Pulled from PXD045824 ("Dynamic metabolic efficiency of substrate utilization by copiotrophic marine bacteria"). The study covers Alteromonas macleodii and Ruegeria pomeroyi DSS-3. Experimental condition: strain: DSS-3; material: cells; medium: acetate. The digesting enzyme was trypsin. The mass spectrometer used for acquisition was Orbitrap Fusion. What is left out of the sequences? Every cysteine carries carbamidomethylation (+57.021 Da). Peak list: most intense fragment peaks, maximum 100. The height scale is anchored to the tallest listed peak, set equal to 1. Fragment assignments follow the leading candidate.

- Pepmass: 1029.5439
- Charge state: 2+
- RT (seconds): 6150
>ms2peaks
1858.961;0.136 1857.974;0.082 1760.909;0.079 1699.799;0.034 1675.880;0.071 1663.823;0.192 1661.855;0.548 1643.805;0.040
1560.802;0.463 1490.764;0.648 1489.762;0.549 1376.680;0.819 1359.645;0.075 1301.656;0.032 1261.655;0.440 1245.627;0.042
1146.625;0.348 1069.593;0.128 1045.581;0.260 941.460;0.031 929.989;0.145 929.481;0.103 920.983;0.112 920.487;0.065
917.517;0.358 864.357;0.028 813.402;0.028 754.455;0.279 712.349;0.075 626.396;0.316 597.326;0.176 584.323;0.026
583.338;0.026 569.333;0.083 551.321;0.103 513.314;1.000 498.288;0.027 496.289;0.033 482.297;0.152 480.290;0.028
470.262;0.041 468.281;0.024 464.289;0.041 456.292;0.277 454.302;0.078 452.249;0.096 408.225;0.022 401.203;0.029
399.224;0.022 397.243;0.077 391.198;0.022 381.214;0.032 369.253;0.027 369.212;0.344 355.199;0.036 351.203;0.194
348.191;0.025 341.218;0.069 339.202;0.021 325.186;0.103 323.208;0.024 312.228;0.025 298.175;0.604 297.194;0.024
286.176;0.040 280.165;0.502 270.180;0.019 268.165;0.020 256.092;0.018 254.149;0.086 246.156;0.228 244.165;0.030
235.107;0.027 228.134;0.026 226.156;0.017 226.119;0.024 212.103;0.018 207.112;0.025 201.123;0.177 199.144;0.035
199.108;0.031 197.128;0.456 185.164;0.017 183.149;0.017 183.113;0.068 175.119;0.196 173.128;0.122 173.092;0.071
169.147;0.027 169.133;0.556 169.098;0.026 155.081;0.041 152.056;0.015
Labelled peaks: [(175.119, "y1"), (246.156, "y2"), (456.292, "y4"), (513.314, "y5"), (626.396, "y6"), (754.455, "y7"), (917.517, "y8"), (1045.581, "y9"), (1146.625, "y10"), (1261.655, "y11"), (1376.680, "y12"), (1489.762, "y13"), (1560.802, "y14"), (1661.855, "y15"), (1760.909, "y16"), (1857.974, "y17"), (929.481, "y17²⁺"), (201.123, "b2"), (298.175, "b3"), (397.243, "b4"), (498.288, "b5"), (569.333, "b6"), (496.289, "y5-NH3"), (1359.645, "y12-NH3"), (920.487, "y17-H2O²⁺"), (920.983, "y17-NH3²⁺"), (183.113, "b2-H2O"), (280.165, "b3-H2O"), (551.321, "b6-H2O"), (173.128, "a2"), (270.180, "a3"), (155.081, "int(GP)"), (169.133, "int(PV-CO)"), (173.092, "int(TA)"), (197.128, "int(PV)"), (199.108, "int(TP)"), (268.165, "int(IGP)"), (286.176, "int(TAL)"), (339.202, "int(GPIA)"), (369.212, "int(PVTA)"), (399.224, "int(TPVT)"), (401.203, "int(TALD)"), (482.297, "int(PVTAL)"), (597.326, "int(PVTALD)"), (929.989, "y17²⁺ iso1"), (1490.764, "y13 iso1")]
ID: VTPVTALDDTQYQIGPIAR
Probability correct: 99%
Also possible: none close
Chemical formula: C91H148N24O30
Calculated monoisotopic mass: 2057.0793 Da
Intensity explained: 83%
Backbone bonds with an ion: 16 of 18
Precursor neutral mass: 2057.073 Da